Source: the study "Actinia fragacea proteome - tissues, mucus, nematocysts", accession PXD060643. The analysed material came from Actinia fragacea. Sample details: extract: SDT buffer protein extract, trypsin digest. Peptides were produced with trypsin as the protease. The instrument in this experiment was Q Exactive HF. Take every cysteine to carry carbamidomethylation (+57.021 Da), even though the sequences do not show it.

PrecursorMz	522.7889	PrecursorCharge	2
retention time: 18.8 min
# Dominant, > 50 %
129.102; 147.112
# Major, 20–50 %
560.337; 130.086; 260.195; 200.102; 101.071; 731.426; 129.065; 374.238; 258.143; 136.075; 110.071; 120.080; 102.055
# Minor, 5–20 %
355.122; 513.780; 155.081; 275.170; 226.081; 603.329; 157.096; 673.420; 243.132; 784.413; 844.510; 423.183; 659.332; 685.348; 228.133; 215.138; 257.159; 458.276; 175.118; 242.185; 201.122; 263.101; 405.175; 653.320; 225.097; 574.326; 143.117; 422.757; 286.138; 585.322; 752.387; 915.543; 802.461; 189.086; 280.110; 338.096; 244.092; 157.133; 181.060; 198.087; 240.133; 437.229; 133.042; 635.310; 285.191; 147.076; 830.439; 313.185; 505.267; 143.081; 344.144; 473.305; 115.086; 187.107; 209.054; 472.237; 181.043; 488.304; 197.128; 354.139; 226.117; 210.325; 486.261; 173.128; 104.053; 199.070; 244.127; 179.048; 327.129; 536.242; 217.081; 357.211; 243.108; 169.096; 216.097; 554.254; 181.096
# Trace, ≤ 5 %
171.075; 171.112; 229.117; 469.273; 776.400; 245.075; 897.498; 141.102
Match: QNEISVVQK (secure)
PTMs: none | Calculated mass: 1043.5611 Da | Mass error: +2.0 ppm | Cleavages seen: 7 of 8 | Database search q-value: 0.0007 | Protein match: Major antigen-like (LOC116302482, A0A6P8ILJ0) | Position in protein: 2026-2034 | Precursor neutral mass: 1043.563 Da | Stretches of unproven order: Q1-N2
Peak annotations:
  147.112 y1
  275.170 y2
  374.238 y3
  473.305 y4
  560.337 y5
  673.420 y6
  802.461 y7
  243.108 b2
  129.102 y1-H2O
  130.086 y1-NH3
  257.159 y2-H2O
  258.143 y2-NH3
  357.211 y3-NH3
  225.097 b2-H2O
  226.081 b2-NH3
  354.139 b3-H2O
  355.122 b3-NH3
  554.254 b5-H2O
  653.320 b6-H2O
  752.387 b7-H2O
  101.071 a1
  513.780 p-H2O^2+
  102.055 Imm-E